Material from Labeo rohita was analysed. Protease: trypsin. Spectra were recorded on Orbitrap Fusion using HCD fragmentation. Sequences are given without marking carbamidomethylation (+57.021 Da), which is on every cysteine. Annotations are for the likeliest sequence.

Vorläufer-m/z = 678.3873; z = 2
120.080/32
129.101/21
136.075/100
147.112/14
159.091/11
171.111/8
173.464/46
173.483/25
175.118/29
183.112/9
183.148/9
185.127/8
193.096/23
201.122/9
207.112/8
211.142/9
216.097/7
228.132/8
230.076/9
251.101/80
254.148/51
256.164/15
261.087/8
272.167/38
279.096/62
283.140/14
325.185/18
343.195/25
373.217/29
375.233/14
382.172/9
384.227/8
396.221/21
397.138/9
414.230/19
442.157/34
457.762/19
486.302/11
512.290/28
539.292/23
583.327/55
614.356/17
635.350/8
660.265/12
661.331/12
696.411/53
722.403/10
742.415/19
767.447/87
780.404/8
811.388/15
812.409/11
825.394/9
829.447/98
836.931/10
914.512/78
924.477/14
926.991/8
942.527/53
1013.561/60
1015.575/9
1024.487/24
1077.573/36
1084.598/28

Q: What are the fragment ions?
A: 175.118 = y1 +R; 272.167 = y2 +P; 373.217 = y3 +T; 486.302 = y4 +L; 829.447 = y7 +SQQ; 942.527 = y8 +I; 1013.561 = y9 +A; 343.195 = b4; 414.230 = b5 +A; 614.356 = b7 +IS; 742.415 = b8 +Q; 1084.598 = b11 +QLT; 812.409 = y7-NH3; 254.148 = b3-H2O; 325.185 = b4-H2O; 396.221 = b5-H2O; 256.164 = LAA internal

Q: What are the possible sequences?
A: ASLAAISQQLTPR
Certainty: 98%
Could also be: none